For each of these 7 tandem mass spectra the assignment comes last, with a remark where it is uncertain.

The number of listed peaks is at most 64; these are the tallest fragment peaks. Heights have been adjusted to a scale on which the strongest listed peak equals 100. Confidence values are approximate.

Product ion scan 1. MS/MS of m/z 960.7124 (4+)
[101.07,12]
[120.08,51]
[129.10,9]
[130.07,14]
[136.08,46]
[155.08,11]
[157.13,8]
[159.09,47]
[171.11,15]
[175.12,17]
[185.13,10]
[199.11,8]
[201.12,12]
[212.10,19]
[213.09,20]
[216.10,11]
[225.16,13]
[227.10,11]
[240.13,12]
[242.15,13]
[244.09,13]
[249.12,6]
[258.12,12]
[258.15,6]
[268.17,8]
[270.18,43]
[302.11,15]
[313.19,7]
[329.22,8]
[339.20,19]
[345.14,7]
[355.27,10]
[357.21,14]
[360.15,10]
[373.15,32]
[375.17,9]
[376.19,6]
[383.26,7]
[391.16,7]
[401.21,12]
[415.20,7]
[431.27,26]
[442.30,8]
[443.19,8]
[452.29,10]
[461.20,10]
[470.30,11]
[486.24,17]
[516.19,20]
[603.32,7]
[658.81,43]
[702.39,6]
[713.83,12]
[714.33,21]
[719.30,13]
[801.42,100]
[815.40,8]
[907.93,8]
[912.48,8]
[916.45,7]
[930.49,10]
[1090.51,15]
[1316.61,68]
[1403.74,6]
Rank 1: LGVLSPDFTPNYTNEFLDWALQPESSDPTGDQKR as its M+2 isotope - 70%; alternatively LGVLSPDFTPN[+0.9840]YTNEFLDWALQPESSDPTGDQKR as its M+1 isotope - 10%; alternatively LGVLSPDFTPNYTN[+0.9840]EFLDWALQPESSDPTGDQKR as its M+1 isotope - 10%
The extra dalton could be deamidation or an isotope peak.
Annotation under the best match:
m/z 101.07: imm(Q)
m/z 120.08: imm(F)
m/z 136.08: imm(Y)
m/z 157.13: int AL-CO
m/z 159.09: imm(W)
m/z 171.11: b2+
m/z 175.12: y1+
m/z 185.13: int AL
m/z 199.11: int TP
m/z 201.12: int LS
m/z 212.10: int PN
m/z 213.09: int PD
m/z 216.10: int TN
m/z 227.10: int PE
m/z 242.15: int LQ
m/z 244.09: int NE
m/z 249.12: int FT
m/z 258.12: int WA
m/z 270.18: b3+
m/z 302.11: int DW
m/z 313.19: int ALQ
m/z 339.20: int LQP
m/z 345.14: int TNE
m/z 355.27: a4+
m/z 357.21: int GVLS
m/z 360.15: int PDF
m/z 373.15: int DWA
m/z 375.17: int PNY
m/z 376.19: int FLD
m/z 383.26: b4+
m/z 391.16: int NEF
m/z 401.21: y7++
m/z 415.20: int LDW
m/z 431.27: y3+
m/z 442.30: a5+
m/z 452.29: b5-H2O+
m/z 461.20: int PDFT
m/z 470.30: b5+
m/z 486.24: int LDWA
m/z 516.19: int PESSD
m/z 603.32: y5+
m/z 658.81: y12++
m/z 713.83: y13-H2O++
m/z 714.33: y13-NH3++
m/z 719.30: int PNYTNE
m/z 801.42: y7+
m/z 907.93: y16++
m/z 912.48: b9-H2O+
m/z 916.45: y8+
m/z 930.49: b9+
m/z 1090.51: y10+
m/z 1316.61: y12+

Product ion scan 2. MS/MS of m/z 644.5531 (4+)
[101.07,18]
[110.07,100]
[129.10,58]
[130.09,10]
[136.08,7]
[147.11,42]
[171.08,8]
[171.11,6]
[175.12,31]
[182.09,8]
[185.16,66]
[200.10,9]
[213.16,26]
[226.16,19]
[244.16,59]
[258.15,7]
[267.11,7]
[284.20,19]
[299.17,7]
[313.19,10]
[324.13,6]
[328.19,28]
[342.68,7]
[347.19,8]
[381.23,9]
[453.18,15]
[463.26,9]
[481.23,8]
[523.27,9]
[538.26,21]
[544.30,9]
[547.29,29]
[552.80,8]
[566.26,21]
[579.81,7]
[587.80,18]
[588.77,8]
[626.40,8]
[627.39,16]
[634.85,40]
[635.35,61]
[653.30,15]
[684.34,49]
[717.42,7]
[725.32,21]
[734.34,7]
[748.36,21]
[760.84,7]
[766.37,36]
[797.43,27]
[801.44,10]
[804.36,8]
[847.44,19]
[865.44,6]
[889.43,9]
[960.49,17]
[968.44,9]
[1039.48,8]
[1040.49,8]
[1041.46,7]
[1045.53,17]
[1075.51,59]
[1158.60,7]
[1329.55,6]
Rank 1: LGEHELSVTSASGEHADSGDNVHPK as its M+2 isotope - 95%
Matched intensity: 41%
Annotation:
m/z 110.07: imm(H)
m/z 129.10: y1-H2O+
m/z 130.09: y1-NH3+
m/z 147.11: y1+
m/z 171.11: b2+
m/z 226.16: y2-H2O+
m/z 244.16: y2+
m/z 324.13: int GEH
m/z 381.23: y3+
m/z 453.18: int GEHE
m/z 538.26: a5+
m/z 566.26: b5+
m/z 588.77: y11++
m/z 653.30: y12++
m/z 725.32: y14++
m/z 748.36: b7-H2O+
m/z 760.84: y15++
m/z 766.37: b7+
m/z 804.36: y16++
m/z 865.44: b8+
m/z 968.44: y9+
m/z 1039.48: y10+
m/z 1040.49: y10+ isotope

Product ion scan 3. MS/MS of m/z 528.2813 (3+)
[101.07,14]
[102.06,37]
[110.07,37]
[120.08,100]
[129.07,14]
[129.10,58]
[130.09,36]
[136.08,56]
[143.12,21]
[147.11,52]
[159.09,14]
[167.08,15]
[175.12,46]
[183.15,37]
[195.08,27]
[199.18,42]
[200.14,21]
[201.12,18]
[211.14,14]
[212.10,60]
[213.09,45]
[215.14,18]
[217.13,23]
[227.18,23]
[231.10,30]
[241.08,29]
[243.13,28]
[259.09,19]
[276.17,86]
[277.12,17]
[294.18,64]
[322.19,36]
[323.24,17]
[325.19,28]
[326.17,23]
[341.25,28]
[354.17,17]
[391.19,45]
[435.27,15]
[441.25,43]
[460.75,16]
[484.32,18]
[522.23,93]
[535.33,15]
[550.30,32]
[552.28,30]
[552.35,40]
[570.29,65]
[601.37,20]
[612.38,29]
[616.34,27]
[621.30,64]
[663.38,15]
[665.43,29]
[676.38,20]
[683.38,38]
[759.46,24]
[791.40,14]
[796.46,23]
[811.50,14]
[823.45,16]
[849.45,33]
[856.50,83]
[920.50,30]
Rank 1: LAHLDLEGLVMD[+14.0157]SR - 40%; alternatively LAHLDLEGLVMDSR[+14.0157] - 35%
The peaks do not settle the modification site.
Annotation under the best match:
m/z 102.06: imm(E)
m/z 110.07: imm(H)
m/z 175.12: y1+
m/z 322.19: b3+
m/z 391.19: y3+
m/z 435.27: b4+
m/z 522.23: y4+
m/z 550.30: b5+
m/z 621.30: y5+
m/z 663.38: b6+
m/z 791.40: y7+
m/z 849.45: b8+

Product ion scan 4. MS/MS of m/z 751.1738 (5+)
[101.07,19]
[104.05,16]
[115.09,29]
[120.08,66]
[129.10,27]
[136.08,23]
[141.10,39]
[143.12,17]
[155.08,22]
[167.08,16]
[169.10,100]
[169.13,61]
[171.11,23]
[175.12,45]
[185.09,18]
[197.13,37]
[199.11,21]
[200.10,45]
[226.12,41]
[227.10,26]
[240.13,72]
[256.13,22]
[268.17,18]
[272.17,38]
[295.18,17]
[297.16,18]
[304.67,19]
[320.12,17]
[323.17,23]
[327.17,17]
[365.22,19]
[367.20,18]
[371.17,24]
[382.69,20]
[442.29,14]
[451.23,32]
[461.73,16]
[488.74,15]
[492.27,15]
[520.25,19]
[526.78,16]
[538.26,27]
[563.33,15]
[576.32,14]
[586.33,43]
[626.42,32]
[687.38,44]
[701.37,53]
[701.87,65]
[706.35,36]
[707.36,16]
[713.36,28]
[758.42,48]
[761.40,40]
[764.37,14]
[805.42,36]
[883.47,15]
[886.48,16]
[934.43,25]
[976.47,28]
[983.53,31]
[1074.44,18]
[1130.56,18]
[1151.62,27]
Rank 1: FDGFTPTPAPVPVPGPAQSPAVPAAMVS[+79.9663]PQATGSGPIR as its M+2 isotope - 90%
Matched intensity: 45%
Annotation:
m/z 101.07: imm(Q)
m/z 104.05: imm(M)
m/z 120.08: imm(F)
m/z 175.12: y1+
m/z 226.12: int GPA
m/z 240.13: int PAA
m/z 256.13: int SPA
m/z 268.17: int APV
m/z 297.16: int PAQ
m/z 320.12: b3+
m/z 323.17: int PGPA
m/z 365.22: int PAPV
m/z 367.20: int PTPA
m/z 371.17: int PAAM
m/z 451.23: int PGPAQ
m/z 492.27: y10++
m/z 526.78: y11-H3PO4++
m/z 538.26: int PGPAQS
m/z 563.33: int PTPAPV
m/z 576.32: y12-H3PO4++
m/z 586.33: y6+
m/z 687.38: y7+
m/z 758.42: y8+
m/z 761.40: y16-H3PO4++
m/z 886.48: y9+
m/z 934.43: b9+
m/z 983.53: y10+
m/z 1130.56: b11+
m/z 1151.62: y12-H3PO4+

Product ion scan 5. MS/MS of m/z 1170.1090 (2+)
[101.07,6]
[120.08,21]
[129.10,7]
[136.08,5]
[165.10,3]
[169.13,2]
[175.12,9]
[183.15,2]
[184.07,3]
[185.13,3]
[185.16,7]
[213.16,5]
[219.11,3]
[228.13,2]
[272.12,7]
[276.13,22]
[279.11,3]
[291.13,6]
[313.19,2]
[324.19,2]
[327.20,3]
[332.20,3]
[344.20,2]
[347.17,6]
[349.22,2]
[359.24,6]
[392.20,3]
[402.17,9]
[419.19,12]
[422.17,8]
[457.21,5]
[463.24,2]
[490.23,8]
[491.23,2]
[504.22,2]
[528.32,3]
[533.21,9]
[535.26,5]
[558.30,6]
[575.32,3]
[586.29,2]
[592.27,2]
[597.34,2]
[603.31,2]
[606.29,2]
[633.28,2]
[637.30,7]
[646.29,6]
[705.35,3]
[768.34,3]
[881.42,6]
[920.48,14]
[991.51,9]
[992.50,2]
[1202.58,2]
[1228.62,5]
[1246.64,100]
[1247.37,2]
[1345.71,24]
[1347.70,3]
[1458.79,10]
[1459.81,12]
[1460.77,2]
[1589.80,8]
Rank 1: LAFQE[+14.0157]FMIVPSAAPTFSEALR - 85%
Mass error: +0.1 ppm
Matched intensity: 73%
Annotation:
m/z 101.07: imm(Q)
m/z 120.08: imm(F)
m/z 175.12: y1+
m/z 185.13: b2+
m/z 185.16: int IV-CO
m/z 213.16: int IV
m/z 219.11: int AF
m/z 272.12: int QE[+14.0157]
m/z 276.13: int FQ
m/z 279.11: int FM
m/z 291.13: int E[+14.0157]F
m/z 332.20: b3+
m/z 344.20: int MIV
m/z 347.17: int AFQ
m/z 359.24: y3+
m/z 392.20: int FMI
m/z 419.19: int FQE[+14.0157]
m/z 422.17: int E[+14.0157]FM
m/z 490.23: int AFQE[+14.0157]
m/z 535.26: int E[+14.0157]FMI
m/z 558.30: y5-NH3+
m/z 575.32: y5+
m/z 586.29: b5-NH3+
m/z 603.31: b5+
m/z 633.28: int PTFSEA
m/z 705.35: y6-NH3+
m/z 881.42: b7+
m/z 920.48: y8+
m/z 991.51: y9+
m/z 1228.62: y12-H2O+
m/z 1246.64: y12+
m/z 1345.71: y13+
m/z 1458.79: y14+

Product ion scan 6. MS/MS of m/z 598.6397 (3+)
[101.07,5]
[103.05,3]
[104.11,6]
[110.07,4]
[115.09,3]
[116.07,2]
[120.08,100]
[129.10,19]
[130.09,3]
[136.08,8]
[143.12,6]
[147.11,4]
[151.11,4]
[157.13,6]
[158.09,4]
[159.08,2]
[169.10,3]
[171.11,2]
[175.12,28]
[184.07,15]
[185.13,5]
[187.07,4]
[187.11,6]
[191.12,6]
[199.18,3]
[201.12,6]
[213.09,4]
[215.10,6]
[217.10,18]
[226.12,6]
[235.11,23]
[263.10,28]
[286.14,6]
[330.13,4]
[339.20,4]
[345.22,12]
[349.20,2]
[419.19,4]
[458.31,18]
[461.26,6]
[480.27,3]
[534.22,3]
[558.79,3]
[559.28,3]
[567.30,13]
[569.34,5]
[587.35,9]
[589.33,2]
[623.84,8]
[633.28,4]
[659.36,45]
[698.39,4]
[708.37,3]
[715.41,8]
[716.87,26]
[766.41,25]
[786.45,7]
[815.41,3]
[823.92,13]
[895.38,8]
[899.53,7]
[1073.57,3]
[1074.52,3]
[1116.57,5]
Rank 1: FDVDALPDLAQELGIR with a sodium ion in place of a proton (+21.982 Da); the site is not settled - 90%
Annotation:
m/z 101.07: imm(Q)
m/z 120.08: imm(F)
m/z 143.12: int LG-CO
m/z 157.13: int AL-CO
m/z 158.09: y1-NH3+
m/z 159.08: int DA-CO
m/z 171.11: int LG
m/z 175.12: y1+
m/z 185.13: int AL
m/z 187.07: int DA
m/z 187.11: int DV-CO
m/z 215.10: int DV
m/z 235.11: a2+
m/z 263.10: b2+
m/z 286.14: int VDA
m/z 330.13: int DVD
m/z 345.22: y3+
m/z 349.20: y6-H2O++
m/z 419.19: int ALPD[+21.9819]
m/z 458.31: y4+
m/z 558.79: y10-NH3++
m/z 567.30: y10++
m/z 569.34: y5-H2O+
m/z 587.35: y5+
m/z 623.84: y11++
m/z 659.36: y12++
m/z 698.39: y6-NH3+
m/z 708.37: y13-NH3++
m/z 715.41: y6+
m/z 716.87: y13++
m/z 766.41: y14++
m/z 786.45: y7+
m/z 815.41: y15-NH3++
m/z 823.92: y15++
m/z 895.38: b8+
m/z 899.53: y8+
m/z 1116.57: y10-NH3+

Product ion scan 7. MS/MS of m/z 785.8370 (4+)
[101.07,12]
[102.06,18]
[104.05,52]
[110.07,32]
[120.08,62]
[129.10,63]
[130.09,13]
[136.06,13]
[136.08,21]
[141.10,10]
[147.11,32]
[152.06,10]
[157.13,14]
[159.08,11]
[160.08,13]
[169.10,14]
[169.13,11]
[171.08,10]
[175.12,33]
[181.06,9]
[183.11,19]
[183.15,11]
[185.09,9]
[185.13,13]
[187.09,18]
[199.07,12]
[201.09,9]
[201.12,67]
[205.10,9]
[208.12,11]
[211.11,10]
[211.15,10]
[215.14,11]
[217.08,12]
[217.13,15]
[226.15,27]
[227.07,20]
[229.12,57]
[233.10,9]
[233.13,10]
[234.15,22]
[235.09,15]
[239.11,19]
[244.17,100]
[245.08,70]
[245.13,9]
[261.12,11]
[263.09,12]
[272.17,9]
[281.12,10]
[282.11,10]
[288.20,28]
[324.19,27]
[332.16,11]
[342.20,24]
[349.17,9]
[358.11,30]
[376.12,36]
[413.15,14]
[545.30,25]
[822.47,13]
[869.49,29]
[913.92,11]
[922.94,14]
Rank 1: EDMMMTGTS[+79.9663]PYLTHQSPSFHSSSYIPK as its M+1 isotope - 15%; alternatively EDMMMTGTSPYLTHQS[+79.9663]PSFHSSSYIPK as its M+1 isotope - 10%; alternatively EDMMMTGTSPYLTHQSPSFHSSSY[+79.9663]IPK as its M+1 isotope - 10%; alternatively EDMMMTGTSPY[+79.9663]LTHQSPSFHSSSYIPK as its M+1 isotope - 10%
The peaks do not settle the modification site.
Annotation under the best match:
m/z 101.07: imm(Q)
m/z 102.06: a1+
m/z 104.05: imm(M)
m/z 110.07: imm(H)
m/z 120.08: imm(F)
m/z 129.10: y1-H2O+
m/z 130.09: y1-NH3+
m/z 136.08: imm(Y)
m/z 147.11: y1+
m/z 217.08: a2+
m/z 226.15: y2-H2O+
m/z 227.07: b2-H2O+
m/z 244.17: y2+
m/z 245.08: b2+
m/z 332.16: int PSF
m/z 358.11: b3-H2O+
m/z 376.12: b3+

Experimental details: The material is from Neurospora crassa. For digestion, trypsin was used. MS/MS acquired on Q Exactive.